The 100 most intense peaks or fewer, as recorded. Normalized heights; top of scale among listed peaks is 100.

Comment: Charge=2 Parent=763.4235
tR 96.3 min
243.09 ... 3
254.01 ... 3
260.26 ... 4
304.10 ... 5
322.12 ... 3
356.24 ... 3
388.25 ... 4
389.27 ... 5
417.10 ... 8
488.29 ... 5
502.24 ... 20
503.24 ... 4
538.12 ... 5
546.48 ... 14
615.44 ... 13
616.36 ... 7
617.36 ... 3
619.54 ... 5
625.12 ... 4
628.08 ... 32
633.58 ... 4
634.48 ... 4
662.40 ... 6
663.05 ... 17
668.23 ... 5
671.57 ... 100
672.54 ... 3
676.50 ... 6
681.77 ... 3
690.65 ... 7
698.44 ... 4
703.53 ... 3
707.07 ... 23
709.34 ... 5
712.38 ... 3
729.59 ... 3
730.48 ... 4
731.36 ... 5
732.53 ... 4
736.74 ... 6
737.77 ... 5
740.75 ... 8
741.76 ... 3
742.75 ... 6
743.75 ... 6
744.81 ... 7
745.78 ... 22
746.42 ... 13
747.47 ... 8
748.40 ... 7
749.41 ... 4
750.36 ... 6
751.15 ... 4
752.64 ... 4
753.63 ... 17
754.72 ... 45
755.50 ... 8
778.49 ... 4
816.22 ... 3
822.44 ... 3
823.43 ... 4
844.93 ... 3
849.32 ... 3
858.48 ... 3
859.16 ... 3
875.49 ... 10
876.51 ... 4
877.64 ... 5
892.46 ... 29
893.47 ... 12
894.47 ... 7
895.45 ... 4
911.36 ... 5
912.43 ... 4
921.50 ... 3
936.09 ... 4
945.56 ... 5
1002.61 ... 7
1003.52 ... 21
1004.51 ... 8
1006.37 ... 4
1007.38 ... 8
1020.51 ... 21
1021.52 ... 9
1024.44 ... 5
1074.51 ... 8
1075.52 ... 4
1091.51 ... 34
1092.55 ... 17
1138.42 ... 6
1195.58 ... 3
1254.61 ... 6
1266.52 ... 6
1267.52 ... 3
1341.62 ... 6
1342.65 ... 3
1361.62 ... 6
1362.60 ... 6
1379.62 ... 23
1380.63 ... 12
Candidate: LASYAQNYINKLK (prob. 99%)
PTMs: none; Chemical formula: C70H112N18O20; Monoisotopic mass: 1524.8300 Da; Mass error: +1.6 ppm; Cleavages seen: 12 of 12; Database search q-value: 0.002; Order not fixed by the main ion series: none
What each peak is: y2-17 (243.09) | b3-18 (254.01) | y2 (260.26) | y3 (388.25) | b4-18 (417.10) | y4 (502.24) | y4 M+1 (503.24) | y9^2 (546.48) | y5 (615.44) | y10^2 (628.08) | y11^2 (671.57) | y12^2 (707.07) | b7-17 (731.36) | prec-18^2 (754.72) | y6 (778.49) | y7-17 (875.49) | y7-17 M+1 (876.51) | y7 (892.46) | y7 M+1 (893.47) | b8 (911.36) | y8-17 (1003.52) | y8-17 M+1 (1004.51) | b9-18 (1006.37) | b9-17 (1007.38) | y8 (1020.51) | y8 M+1 (1021.52) | b9 (1024.44) | y9-17 (1074.51) | y9-17 M+1 (1075.52) | y9 (1091.51) | y9 M+1 (1092.55) | b10 (1138.42) | y10 (1254.61) | b11 (1266.52) | b11 M+1 (1267.52) | y11 (1341.62) | y11 M+1 (1342.65) | b12-18 (1361.62) | b12-17 (1362.60) | b12 (1379.62) | b12 M+1 (1380.63)

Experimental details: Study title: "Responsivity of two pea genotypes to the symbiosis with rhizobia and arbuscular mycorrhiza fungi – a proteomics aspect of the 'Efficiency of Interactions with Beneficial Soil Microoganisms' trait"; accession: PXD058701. Biological source: Lathyrus oleraceus. The peptides result from digestion with trypsin. The spectra come from LTQ Orbitrap, and fragmentation was by CID. The fragment scans are low resolution (about ±0.5 m/z).